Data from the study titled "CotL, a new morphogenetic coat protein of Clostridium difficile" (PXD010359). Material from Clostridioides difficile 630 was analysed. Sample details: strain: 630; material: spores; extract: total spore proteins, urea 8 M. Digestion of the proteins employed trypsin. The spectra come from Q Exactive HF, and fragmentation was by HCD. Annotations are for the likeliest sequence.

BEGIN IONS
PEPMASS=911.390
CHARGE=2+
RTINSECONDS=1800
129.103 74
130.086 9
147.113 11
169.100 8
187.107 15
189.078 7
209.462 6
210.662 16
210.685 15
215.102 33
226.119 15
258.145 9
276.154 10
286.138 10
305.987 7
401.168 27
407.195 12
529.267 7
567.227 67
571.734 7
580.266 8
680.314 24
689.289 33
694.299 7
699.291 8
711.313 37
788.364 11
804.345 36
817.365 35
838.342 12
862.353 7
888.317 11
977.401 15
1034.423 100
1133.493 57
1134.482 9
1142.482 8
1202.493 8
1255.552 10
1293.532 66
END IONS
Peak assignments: {"147.113": "y1 +K", "276.154": "y2 +E", "407.195": "y3 +M", "567.227": "y4 +C(+57.02)", "680.314": "y5 +L", "817.365": "y6 +H", "977.401": "y7 +C(+57.02)", "1034.423": "y8 +G", "1133.493": "y9 +V", "1293.532": "y10 +C(+57.02)", "711.313": "y11²⁺ +K", "804.345": "y13²⁺ +AD", "215.102": "b2 +VD", "286.138": "b3 +A", "401.168": "b4 +D", "529.267": "b5 +K", "689.289": "b6 +C(+57.02)", "788.364": "b7 +V", "1142.482": "b10 +GC(+57.02)H", "571.734": "b10²⁺", "1255.552": "b11 +L", "838.342": "b14²⁺ +C(+57.02)ME", "129.103": "y1-H2O", "130.086": "y1-NH3", "699.291": "b12-H2O²⁺", "187.107": "a2", "258.145": "a3"}
Candidate peptides:
#1 VDADKC(+57.02)VGC(+57.02)HLC(+57.02)MEK, probability 99%
Mods: carbamidomethylation on C6, carbamidomethylation on C9 and carbamidomethylation on C12
Chemical formula: C72H120N22O25S4
Intensity explained: 86%
Backbone bonds with an ion: 13 of 14
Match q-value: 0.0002
Protein's organism: Clostridioides difficile
Precursor neutral mass: 1820.765 Da
Order taken from the database: V1-D2